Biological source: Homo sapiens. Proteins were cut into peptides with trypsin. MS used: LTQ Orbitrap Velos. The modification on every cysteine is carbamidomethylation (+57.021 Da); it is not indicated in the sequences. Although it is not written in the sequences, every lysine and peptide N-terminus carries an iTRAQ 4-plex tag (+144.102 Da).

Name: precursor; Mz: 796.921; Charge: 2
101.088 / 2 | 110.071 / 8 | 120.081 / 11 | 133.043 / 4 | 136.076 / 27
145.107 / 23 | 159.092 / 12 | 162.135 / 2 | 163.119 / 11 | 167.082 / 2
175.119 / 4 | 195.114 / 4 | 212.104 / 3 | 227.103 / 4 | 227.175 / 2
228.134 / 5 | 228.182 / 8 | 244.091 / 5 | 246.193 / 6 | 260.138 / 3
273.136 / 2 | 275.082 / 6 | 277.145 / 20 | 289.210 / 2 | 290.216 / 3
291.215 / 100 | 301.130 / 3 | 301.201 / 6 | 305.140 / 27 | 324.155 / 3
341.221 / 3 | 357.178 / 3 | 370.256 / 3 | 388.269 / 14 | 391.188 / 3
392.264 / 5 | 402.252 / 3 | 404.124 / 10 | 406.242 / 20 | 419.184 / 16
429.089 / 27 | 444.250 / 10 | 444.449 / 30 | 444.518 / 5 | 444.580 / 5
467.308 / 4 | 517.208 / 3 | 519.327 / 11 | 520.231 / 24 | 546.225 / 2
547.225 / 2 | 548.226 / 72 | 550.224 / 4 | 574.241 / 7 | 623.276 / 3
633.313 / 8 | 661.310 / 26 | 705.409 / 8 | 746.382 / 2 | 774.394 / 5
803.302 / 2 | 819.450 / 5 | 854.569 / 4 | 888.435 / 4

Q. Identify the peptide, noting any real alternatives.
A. CNEIINWLDK, 0.99

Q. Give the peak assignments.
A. 133.043 -> imm C(cam), 145.107 -> cleaved tag, 159.092 -> imm W, 227.175 -> internal-II, 228.134 -> internal-IN, 244.091 -> internal-NE, 273.136 -> internal-NW-CO, 277.145 -> a1, 291.215 -> y1, 301.130 -> internal-NW, 305.140 -> b1, 341.221 -> internal-IIN, 357.178 -> internal-NEI, 391.188 -> a2, 406.242 -> y2, 419.184 -> b2, 519.327 -> y3, 520.231 -> a3, 548.226 -> b3, 633.313 -> a4, 661.310 -> b4, 705.409 -> y4, 774.394 -> b5, 819.450 -> y5, 888.435 -> b6

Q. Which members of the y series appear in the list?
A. y1, y2, y3, y4 and y5.